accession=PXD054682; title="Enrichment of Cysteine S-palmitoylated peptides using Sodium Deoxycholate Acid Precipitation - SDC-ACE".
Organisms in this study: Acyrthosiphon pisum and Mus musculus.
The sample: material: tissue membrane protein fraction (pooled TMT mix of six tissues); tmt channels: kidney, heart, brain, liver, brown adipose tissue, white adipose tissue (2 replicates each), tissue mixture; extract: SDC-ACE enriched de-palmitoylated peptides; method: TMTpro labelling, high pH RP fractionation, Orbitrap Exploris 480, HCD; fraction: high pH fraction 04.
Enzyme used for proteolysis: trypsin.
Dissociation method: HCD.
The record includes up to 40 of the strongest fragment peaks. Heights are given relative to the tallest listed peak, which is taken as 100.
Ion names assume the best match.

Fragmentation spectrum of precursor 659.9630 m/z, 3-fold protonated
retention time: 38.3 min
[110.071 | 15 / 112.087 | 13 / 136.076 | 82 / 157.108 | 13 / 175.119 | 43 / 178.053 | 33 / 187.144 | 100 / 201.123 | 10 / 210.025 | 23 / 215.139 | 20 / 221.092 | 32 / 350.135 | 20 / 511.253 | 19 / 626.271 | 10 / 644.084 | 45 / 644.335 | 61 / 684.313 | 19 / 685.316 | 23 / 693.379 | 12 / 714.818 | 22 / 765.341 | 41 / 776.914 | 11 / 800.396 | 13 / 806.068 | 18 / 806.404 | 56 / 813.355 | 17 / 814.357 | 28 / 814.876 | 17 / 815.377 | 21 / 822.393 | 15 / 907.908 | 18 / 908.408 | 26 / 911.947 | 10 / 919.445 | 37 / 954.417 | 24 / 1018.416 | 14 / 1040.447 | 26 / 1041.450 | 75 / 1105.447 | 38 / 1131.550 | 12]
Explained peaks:
175.12: y1
693.38: y5
714.82: y12 2+
765.34: y13 2+
814.88: y14 2+
907.91: y16 2+
221.09: b2
350.14: b3
157.11: y1-H2O
112.09: immonium R-NH3
136.08: immonium Y
815.38: y14 2+ M+1
908.41: y16 2+ M+1
Sequences that fit:
- YGEVTSASNC(cam)TDFQSRR - probable, 90%
Modifications: carbamidomethylation on C10 | Chemical formula: C80H124N26O31S | Precursor mass error: +1.3 ppm | Intensity explained: 32% | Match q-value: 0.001 | Protein match: Serine--tRNA ligase, mitochondrial (Sars2, Q9JJL8) | Residues: 416-432 | Protein's organism: Mus musculus | Observed mass: 1976.867 Da